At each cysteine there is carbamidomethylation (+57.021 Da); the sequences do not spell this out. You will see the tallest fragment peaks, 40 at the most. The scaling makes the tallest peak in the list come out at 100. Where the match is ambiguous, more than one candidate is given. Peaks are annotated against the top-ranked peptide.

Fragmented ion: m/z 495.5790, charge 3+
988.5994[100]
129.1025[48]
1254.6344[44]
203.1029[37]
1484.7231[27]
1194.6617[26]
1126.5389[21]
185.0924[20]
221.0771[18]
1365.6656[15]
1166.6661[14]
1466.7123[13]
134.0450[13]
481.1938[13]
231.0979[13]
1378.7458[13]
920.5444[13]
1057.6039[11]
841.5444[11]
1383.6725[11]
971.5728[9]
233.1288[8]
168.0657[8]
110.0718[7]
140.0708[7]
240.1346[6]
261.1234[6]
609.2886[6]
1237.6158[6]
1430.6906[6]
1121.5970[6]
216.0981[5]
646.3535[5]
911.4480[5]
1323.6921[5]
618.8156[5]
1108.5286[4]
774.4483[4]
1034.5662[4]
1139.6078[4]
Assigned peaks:
y11: 1254.6344
a2: 203.1029
precursor: 1484.7231
y10: 1126.5389
y2: 221.0771
y12-H2O: 1365.6656
y1: 134.0450
y4: 481.1938
b2: 231.0979
y12: 1383.6725
y5: 609.2886
y11-NH3: 1237.6158
y8: 911.4480
y11-H2O^2: 618.8156
y10-H2O: 1108.5286
Sequence: TEKSQSSKKPYSD
Reliability: firm, 99%
Competing matches: none close
Formula: C62H101N17O25
Monoisotopic mass: 1483.7155 Da
Error: -0.2 ppm
Matched intensity: 40%
Bonds covered: 8 of 12
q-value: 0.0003
Protein: Glucosamine-6-phosphate deaminase 1 (GNPDA1, P46926)
Location: 277-289
Neutral mass: 1483.715 Da

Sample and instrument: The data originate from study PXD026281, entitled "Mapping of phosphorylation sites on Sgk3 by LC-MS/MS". Biological source: Homo sapiens. Sample conditions: strain: HEK 293T cells (expression host); material: purified recombinant Sgk3 protein; extract: GluC digest. Proteins were digested with Glu-C. Acquisition was done on Q Exactive. Note that fragments of known charge are reported as if singly charged.